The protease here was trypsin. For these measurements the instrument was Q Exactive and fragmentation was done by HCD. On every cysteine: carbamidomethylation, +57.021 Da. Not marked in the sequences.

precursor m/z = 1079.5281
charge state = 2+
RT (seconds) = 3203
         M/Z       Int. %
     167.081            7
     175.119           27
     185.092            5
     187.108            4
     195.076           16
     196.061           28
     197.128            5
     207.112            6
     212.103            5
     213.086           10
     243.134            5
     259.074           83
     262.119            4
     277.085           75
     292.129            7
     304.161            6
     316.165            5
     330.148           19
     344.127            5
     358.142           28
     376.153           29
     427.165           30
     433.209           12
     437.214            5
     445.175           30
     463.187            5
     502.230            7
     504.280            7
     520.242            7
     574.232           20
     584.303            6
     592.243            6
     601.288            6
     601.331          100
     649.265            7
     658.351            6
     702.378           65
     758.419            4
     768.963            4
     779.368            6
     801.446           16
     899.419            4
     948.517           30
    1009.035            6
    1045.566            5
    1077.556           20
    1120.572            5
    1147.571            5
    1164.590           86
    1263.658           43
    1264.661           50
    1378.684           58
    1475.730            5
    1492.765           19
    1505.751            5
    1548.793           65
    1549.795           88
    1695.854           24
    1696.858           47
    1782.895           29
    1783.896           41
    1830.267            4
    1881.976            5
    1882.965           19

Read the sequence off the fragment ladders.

Taking the precursor at m/z 1079.5281 with its charge of 2+, we get a neutral mass of 2157.042 Da.

y series, C-terminal end first, starting from the mass of water plus a proton (19.018):
y1 175.119: +156.101 = R
y2 304.161: +129.042 = E
y4 504.280: +200.119 = a mass that would fit L/I + S, or T + V
y5 601.331: +97.051 = P
y6 702.378: +101.047 = T
y7 801.446: +99.068 = V
y8 948.517: +147.071 = F
y9 1077.556: +129.039 = E
y10 1164.590: +87.034 = S
y11 1263.658: +99.068 = V
y12 1378.684: +115.026 = D
y14 1548.793: +170.109 = a mass that would fit A + V, or G + L/I
y15 1695.854: +147.061 = F
y16 1782.895: +87.041 = S
y17 1881.976: +99.081 = V
MH+ exceeds the last y ion by 276.07, corresponding to a mass that would fit E + M(+15.99)

b ions: N-terminus first, starting mass one proton (1.007):
b2 277.085: +276.078 = a mass that would fit E + M(+15.99)
b3 376.153: +99.068 = V
b4 463.187: +87.034 = S

Result: <276.078>VSF<170.109>DVSEFVTP<200.119>ER, incomplete where a mass is shown.

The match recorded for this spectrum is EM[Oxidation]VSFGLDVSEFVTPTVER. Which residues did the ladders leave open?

276.078 = EM[Oxidation] (calculated 276.078)
170.109 = GL (calculated 170.106)
200.119 = TV (calculated 200.116)
The whole peptide comes to 2157.030 Da, against 2157.042 measured.

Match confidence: near certain
Peak assignments:
175.12 y1
304.16 y2
504.28 y4
601.33 y5
702.38 y6
801.45 y7
948.52 y8
1077.56 y9
1164.59 y10
1263.66 y11
1378.68 y12
1548.79 y14
1695.85 y15
1782.90 y16
1881.98 y17
277.09 b2
376.15 b3
463.19 b4
584.30 y5-NH3
1147.57 y10-NH3
213.09 b2-CH4SO
259.07 b2-H2O
358.14 b3-H2O
445.18 b4-H2O
592.24 b5-H2O
649.27 b6-H2O
187.11 int. VS
292.13 int. SFG
433.21 int. FGLD
1264.66 y11 iso1
1549.80 y14 iso1
1696.86 y15 iso1
1783.90 y16 iso1